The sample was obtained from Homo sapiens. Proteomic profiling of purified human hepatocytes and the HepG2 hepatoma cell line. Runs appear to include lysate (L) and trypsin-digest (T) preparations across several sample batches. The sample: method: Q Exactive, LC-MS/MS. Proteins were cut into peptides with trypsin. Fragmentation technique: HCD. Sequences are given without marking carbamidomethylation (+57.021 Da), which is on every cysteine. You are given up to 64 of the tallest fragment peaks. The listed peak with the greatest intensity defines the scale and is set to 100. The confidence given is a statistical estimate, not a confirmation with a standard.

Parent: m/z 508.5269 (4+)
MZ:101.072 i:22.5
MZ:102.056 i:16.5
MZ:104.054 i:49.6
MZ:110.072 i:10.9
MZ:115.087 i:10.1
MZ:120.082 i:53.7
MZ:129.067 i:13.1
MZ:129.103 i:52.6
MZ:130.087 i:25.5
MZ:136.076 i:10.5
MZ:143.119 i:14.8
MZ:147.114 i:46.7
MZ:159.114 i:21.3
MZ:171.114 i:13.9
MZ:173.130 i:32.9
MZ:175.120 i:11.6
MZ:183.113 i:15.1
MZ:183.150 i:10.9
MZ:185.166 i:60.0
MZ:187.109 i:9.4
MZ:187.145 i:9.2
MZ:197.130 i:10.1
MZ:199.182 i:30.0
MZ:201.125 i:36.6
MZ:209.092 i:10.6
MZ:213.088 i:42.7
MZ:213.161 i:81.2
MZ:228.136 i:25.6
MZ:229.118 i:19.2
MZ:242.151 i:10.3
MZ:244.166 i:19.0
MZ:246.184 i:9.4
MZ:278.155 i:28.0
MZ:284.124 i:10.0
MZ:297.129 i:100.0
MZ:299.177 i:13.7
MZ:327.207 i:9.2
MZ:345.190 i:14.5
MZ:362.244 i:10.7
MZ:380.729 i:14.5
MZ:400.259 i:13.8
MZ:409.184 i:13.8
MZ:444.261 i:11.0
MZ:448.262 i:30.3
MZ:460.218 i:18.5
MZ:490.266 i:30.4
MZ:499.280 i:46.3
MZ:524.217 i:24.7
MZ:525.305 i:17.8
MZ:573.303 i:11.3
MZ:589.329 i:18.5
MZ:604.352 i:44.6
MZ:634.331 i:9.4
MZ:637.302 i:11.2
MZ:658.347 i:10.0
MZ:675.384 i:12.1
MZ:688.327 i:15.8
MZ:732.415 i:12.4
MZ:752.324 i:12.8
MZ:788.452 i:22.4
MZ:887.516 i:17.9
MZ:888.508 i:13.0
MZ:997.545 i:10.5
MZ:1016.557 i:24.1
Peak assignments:
y1	147.114
y2	278.155
y4	448.262
y6	604.352
y7	675.384
y8	732.415
b7	788.452
b8	887.516
b8(2+)	444.261
b9	1016.557
y1-H2O	129.103
y1-NH3	130.087
AGV internal	228.136
PDA internal	284.124
GVAV internal	327.207
imm. Q	101.072
imm. E	102.056
imm. M	104.054
imm. F	120.082
Match: FGSQRVLVEPDAGAGVAVMK (very likely)
Molecular formula: C89H147N25O27S
Mass error: +8.2 ppm
Explained intensity: 35%
Bonds covered: 9 of 19
Protein match: Enoyl-CoA delta isomerase 1, mitochondrial (ECI1, P42126)
Protein positions: 42-61
Measured neutral mass: 2030.078 Da